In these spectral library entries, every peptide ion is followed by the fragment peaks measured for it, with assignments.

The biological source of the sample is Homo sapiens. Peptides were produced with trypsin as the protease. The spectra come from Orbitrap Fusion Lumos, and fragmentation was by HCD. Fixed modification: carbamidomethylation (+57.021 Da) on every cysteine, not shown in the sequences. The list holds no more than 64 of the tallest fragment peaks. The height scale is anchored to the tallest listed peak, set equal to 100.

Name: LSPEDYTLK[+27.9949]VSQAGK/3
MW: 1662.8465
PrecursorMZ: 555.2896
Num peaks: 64
143.116 25
147.111 17 y1
173.127 33 a2
175.118 33
187.106 95 y2-17
197.127 14 internal TL-18
199.107 15 internal PE-28
199.179 19
201.122 40 b2
204.133 18 y2
215.101 33
215.137 11 internal TL
227.102 17 internal PE
227.174 14
228.133 13
233.164 15
234.121 13
243.132 11
247.108 11 internal YT-18
258.143 12 y3-17
265.116 17 internal YT
275.169 25 y3
284.121 17
288.201 23
342.127 25 internal PED
344.143 12
373.213 12 y7^2
429.752 22 y8^2
451.264 20
477.196 12
482.252 15
482.587 21
490.259 65 y5
505.187 12 internal PEDY
519.946 12
520.281 13
547.279 17
589.326 100 y6
593.229 12
637.342 34
641.390 13
654.350 15
687.359 12
694.347 23
695.349 28 b12^2
701.311 11
705.301 16 b6
719.316 12 internal PEDYTL
723.863 13 y13-17^2
732.369 31 y13^2
736.343 17
745.414 76 y7
766.384 27
788.339 15 b7-18
797.456 26
806.347 12 b7
808.428 19
824.407 10
850.395 18
858.497 25 y8
875.413 13
895.424 84
936.459 12
1237.636 10 y11
ID confidence: fairly high, 90%